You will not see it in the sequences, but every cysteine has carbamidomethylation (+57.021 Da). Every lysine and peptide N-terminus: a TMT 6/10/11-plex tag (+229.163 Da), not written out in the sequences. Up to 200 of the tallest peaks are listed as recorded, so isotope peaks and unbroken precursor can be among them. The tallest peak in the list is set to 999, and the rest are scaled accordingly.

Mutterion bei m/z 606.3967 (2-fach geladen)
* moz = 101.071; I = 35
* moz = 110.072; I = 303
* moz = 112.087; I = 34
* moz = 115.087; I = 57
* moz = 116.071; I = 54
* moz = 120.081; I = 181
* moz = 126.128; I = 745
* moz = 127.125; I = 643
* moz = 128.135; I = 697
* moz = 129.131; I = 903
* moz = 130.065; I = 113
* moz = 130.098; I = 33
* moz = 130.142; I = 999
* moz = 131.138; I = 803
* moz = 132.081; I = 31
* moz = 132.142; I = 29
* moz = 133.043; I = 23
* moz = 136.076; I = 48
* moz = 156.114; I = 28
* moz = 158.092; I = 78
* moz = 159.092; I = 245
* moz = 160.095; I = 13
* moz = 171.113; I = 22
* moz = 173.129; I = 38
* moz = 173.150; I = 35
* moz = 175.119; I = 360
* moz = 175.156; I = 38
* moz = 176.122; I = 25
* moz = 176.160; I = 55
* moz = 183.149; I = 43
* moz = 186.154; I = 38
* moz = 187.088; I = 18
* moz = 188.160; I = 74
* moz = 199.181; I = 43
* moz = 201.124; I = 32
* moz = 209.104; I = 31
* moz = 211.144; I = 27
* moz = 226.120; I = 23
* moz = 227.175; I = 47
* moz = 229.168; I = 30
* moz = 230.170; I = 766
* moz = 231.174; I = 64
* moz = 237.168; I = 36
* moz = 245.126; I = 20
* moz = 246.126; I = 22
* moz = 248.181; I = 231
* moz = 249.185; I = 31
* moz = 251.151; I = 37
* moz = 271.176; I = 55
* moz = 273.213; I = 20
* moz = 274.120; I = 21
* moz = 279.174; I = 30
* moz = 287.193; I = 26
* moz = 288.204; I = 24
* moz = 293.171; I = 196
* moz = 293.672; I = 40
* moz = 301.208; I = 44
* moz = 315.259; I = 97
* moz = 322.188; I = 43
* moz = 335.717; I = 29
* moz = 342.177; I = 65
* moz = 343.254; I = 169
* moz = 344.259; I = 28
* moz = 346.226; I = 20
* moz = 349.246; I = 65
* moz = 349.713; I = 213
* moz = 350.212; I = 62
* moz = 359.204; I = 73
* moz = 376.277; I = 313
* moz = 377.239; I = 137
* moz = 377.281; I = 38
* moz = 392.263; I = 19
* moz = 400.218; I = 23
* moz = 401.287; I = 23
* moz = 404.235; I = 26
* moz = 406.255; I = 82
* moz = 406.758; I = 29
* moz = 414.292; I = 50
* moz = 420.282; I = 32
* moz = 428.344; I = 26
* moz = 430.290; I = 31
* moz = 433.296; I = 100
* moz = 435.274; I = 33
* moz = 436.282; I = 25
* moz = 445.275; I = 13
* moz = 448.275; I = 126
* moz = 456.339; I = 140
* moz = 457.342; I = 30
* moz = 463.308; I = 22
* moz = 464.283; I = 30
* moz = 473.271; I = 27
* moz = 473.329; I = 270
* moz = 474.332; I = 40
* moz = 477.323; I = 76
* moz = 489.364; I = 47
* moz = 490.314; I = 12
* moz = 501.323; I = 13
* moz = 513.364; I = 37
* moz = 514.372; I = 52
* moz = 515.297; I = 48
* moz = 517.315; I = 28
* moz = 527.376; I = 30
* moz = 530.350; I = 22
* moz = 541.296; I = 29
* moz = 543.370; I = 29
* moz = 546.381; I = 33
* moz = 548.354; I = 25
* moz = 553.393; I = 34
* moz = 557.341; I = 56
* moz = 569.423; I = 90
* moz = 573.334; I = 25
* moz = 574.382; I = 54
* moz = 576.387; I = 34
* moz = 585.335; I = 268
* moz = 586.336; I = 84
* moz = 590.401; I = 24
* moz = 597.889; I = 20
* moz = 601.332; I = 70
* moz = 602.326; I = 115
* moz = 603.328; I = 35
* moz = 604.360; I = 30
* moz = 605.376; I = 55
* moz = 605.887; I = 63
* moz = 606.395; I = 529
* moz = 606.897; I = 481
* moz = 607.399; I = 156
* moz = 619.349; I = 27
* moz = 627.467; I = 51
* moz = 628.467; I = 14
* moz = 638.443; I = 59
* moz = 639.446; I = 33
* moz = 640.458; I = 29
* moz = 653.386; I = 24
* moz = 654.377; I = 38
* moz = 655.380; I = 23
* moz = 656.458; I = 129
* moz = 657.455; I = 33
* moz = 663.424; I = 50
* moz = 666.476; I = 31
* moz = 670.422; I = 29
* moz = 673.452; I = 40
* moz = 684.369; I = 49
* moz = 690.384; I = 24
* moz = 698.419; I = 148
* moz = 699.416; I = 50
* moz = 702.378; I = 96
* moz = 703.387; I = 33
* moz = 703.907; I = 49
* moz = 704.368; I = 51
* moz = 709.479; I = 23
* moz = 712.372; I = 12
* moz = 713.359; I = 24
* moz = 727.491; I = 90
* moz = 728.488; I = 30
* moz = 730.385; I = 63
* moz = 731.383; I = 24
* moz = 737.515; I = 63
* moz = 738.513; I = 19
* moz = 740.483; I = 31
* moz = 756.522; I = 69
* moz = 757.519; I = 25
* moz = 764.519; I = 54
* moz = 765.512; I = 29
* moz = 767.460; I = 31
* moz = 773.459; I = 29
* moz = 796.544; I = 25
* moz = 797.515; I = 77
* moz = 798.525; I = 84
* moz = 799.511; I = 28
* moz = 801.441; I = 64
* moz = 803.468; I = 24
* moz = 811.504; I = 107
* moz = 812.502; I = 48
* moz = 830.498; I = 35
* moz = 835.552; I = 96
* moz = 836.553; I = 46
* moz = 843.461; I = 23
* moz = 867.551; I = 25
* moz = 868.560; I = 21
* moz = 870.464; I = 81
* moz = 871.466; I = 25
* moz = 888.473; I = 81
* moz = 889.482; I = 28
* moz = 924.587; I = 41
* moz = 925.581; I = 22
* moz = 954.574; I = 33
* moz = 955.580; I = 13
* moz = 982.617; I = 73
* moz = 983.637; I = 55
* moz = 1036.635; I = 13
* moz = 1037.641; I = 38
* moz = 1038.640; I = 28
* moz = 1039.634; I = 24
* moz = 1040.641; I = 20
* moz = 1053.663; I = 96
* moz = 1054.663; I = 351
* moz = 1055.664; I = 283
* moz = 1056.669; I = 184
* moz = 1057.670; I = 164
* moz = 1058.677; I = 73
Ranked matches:
1. FAHLLILR (99%)
PTMs: only the fixed ones; Chemical formula: C56[13C]4H99N14[15N]O11; Theoretical neutral mass: 1210.7753 Da; Mass error: +2.9 ppm; Bond coverage: 7 of 7; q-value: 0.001; From protein: Alpha-1-acid glycoprotein 1 (ORM1, P02763); Protein positions: 116-123; Protein's organism: Homo sapiens; Neutral mass: 1210.779 Da; Order not shown by the fragments: none
Ion assignments:
m/z 130.142: tag reporter
m/z 129.131: tag reporter
m/z 131.138: tag reporter
m/z 230.170: tag ion
m/z 126.128: tag reporter
m/z 128.135: tag reporter
m/z 127.125: tag reporter
m/z 606.395: precursor^2
m/z 606.897: precursor^2 isotope
m/z 175.119: y(1)
m/z 110.072: Imm-H
m/z 585.335: b(3)
m/z 349.713: b(4)^2
m/z 120.081: Imm-F
m/z 607.399: precursor^2 2nd isotope
m/z 698.419: b(4)
m/z 377.239: b(1)
m/z 448.275: b(2)
m/z 811.504: b(5)
m/z 835.552: y(7)
m/z 586.336: b(3) isotope
m/z 406.255: b(5)^2
m/z 158.092: y(1)-NH3
m/z 349.246: a(1)
m/z 231.174: tag ion isotope
m/z 350.212: b(4)^2 isotope
m/z 557.341: a(3)
m/z 271.176: y(2)-NH3
m/z 764.519: y(6)
m/z 514.372: y(4)
m/z 699.416: b(4) isotope
m/z 812.502: b(5) isotope
m/z 836.553: y(7) isotope
m/z 322.188: internal AHL
m/z 924.587: b(6)
m/z 112.087: Imm-R-NH3
m/z 435.274: internal AHLL
m/z 420.282: a(2)
m/z 406.758: b(5)^2 isotope
m/z 670.422: a(4)
m/z 132.142: tag reporter isotope
m/z 176.122: y(1) isotope
m/z 288.204: y(2)
m/z 401.287: y(3)

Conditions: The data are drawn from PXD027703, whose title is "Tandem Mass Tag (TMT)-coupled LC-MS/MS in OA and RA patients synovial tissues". Species: Homo sapiens. For digestion, trypsin was used. Mass spectrometer: Q Exactive. Fragmentation method: HCD.